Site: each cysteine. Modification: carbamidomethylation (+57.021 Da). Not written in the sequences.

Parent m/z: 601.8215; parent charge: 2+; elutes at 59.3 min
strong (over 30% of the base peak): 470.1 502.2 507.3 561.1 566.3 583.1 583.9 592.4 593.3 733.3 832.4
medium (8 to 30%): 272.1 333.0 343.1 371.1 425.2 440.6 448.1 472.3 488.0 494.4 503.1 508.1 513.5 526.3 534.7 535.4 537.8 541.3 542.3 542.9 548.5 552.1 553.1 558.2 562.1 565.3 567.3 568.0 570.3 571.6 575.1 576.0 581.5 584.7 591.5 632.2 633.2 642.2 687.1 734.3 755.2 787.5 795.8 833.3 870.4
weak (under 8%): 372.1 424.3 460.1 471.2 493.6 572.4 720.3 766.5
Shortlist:
1) VGDVVTALN[Deamidated]GTR (near certain)
Modifications: deamidation on N9 | Elemental formula: C50H87N15O19 | Precursor error: -1.5 ppm | Bond coverage: 7 of 11 | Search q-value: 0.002 | Precursor neutral mass: 1201.628 Da | Order not shown by the fragments: V1-D3, G10-R12
Fragment annotation:
* 592.4 = precursor-H2O^2
* 733.3 = y(7)
* 832.4 = y(8)
* 561.1 = y(5)
* 470.1 = b(5)
* 448.1 = y(4)
* 371.1 = b(4)
* 734.3 = y(7) isotope
* 833.3 = y(8) isotope
* 642.2 = b(7)
* 272.1 = b(3)
* 632.2 = y(6)
* 343.1 = a(4)
* 333.0 = y(3)
* 562.1 = y(5) isotope
* 870.4 = b(9)
* 471.2 = b(5) isotope
* 372.1 = b(4) isotope

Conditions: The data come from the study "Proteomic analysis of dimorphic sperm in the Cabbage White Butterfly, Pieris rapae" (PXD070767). Biological source: Pieris rapae rapae. Sample conditions: health: wild-caught adult male. enzyme=trypsin. The instrument was Orbitrap Fusion Lumos, and the fragmentation method was CID. The fragment scans are low resolution (about ±0.5 m/z).